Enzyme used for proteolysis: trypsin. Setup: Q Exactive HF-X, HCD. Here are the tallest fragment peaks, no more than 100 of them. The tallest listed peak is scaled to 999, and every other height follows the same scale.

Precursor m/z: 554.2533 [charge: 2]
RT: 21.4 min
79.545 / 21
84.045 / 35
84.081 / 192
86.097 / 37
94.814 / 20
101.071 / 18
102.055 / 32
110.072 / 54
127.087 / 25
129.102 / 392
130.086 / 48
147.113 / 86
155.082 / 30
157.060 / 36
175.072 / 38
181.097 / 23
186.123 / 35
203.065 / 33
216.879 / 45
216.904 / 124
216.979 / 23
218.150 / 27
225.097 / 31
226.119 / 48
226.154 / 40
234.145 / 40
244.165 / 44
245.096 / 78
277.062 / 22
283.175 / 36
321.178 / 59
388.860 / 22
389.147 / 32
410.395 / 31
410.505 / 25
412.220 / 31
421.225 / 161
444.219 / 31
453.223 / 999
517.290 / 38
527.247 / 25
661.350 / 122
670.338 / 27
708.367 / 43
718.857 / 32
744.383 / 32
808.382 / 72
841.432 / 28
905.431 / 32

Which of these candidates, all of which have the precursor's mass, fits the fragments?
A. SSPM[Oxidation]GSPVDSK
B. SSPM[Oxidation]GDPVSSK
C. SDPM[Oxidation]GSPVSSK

Chosen: C (SDPM[Oxidation]GSPVSSK). b and y ions that find a matching peak: 3 for A, 5 for B and 9 for C.

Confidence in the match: near certain
Fragment assignments: 147.113 (y1+) | 234.145 (y2+) | 321.178 (y3+) | 517.290 (y5+) | 661.350 (y7+) | 808.382 (y8+) | 905.431 (y9+) | 453.223 (y9++) | 203.065 (b2+) | 129.102 (y1-H2O+) | 130.086 (y1-NH3+) | 744.383 (y8-CH4SO+) | 421.225 (y9-CH4SO++) | 444.219 (y9-H2O++) | 175.072 (a2+) | 245.096 (int. PM[Oxidation]) | 389.147 (int. PM[Oxidation]GS) | 84.081 (K-NH3 immonium)